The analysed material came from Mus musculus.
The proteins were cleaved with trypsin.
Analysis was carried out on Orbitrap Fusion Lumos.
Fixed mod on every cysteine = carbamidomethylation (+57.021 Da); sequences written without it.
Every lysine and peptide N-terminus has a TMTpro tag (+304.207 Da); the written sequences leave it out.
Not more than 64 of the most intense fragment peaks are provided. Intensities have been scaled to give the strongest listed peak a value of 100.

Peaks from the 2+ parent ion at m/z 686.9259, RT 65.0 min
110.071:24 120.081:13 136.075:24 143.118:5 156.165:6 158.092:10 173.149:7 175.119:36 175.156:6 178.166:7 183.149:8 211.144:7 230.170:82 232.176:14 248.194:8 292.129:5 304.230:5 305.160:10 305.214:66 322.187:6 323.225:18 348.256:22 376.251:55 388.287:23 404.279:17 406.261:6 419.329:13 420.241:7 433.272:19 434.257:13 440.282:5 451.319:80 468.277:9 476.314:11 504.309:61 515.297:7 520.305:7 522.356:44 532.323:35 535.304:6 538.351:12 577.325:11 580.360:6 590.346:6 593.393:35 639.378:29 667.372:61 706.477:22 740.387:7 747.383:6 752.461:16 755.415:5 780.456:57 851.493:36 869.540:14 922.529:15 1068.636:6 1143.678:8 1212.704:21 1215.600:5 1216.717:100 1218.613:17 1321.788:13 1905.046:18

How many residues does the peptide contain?
Number of residues: 7.

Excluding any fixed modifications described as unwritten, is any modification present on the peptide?
Negative.

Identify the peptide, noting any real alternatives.
AQYLAAK (99%)

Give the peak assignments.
[(451.319, "y1"), (305.214, "tag ion"), (504.309, "b2"), (667.372, "b3"), (780.456, "b4"), (376.251, "b1"), (522.356, "y2"), (851.493, "b5"), (593.393, "y3"), (639.378, "a3"), (136.075, "imm. Y"), (348.256, "a1"), (706.477, "y4"), (752.461, "a4"), (922.529, "b6"), (869.540, "y5"), (476.314, "a2"), (292.129, "internal-QY")]

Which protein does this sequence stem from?
CCR4-NOT transcription complex subunit 3 (Cnot3, Q8K0V4), residues 681 to 687.

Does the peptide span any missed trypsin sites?
Missed cleavages: none.

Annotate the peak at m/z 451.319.
What appears at m/z 451.319 is y1, namely the last residue (K), charge 1+.